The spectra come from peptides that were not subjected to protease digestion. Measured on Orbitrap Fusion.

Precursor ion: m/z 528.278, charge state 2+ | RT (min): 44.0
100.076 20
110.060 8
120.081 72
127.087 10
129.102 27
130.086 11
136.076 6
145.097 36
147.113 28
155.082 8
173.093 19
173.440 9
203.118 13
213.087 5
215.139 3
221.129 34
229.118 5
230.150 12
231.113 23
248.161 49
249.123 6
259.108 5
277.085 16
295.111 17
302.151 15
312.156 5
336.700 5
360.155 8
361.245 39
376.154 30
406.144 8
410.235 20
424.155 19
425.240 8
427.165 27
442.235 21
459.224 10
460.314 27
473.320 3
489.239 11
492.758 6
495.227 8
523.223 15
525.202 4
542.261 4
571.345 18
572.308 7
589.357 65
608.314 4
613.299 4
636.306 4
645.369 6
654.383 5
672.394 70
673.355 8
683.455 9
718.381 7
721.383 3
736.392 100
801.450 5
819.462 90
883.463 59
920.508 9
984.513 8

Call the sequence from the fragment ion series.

The precursor sits at m/z 528.278 with charge 2+, so the neutral mass is 1054.541 Da.

y ladder as read from the C-terminus, with water plus a proton (19.018) as the base:
y1 147.113: +128.095 = K
y2 248.161: +101.048 = T
y3 361.245: +113.084 = L/I
y4 460.314: +99.069 = V
y5 589.357: +129.043 = E
y6 736.392: +147.035 = M(+15.99)
y7 883.463: +147.071 = F
y8 984.513: +101.050 = T
From the end of the y ladder to the whole peptide (MH+): 71.04 = A

Record: peptide ATFM[Oxidation]EVLTK, matched; mass 1054.537 Da, calculated. The ladders do not distinguish L from I.

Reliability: near certain, 99%
Identified fragments: 736.39 = y6, 819.46 = y7-CH4SO, 120.08 = imm F, 672.39 = y6-CH4SO, 589.36 = y5, 883.46 = y7, 248.16 = y2, 361.25 = y3, 145.10 = a2, 221.13 = internal TF-CO, 376.15 = internal M[Oxidation]EV, 147.11 = y1, 129.10 = y1-H2O, 460.31 = y4, 231.11 = internal TF-H2O, 442.24 = y7²⁺, 410.24 = y7-CH4SO²⁺, 173.09 = b2, 424.16 = internal FM[Oxidation]E, 571.35 = y5-H2O, 295.11 = internal FM[Oxidation], 277.09 = internal M[Oxidation]E, 302.15 = b3-H2O, 523.22 = internal FM[Oxidation]EV, 230.15 = y2-H2O, 130.09 = y1-NH3, 489.24 = internal M[Oxidation]EVL, 920.51 = y8-CH4SO, 406.14 = internal FM[Oxidation]E-H2O, 984.51 = y8, 155.08 = b2-H2O, 718.38 = y6-H2O, 249.12 = internal TF, 492.76 = y8²⁺, 229.12 = internal EV, 525.20 = internal TFM[Oxidation]E, 215.14 = internal LT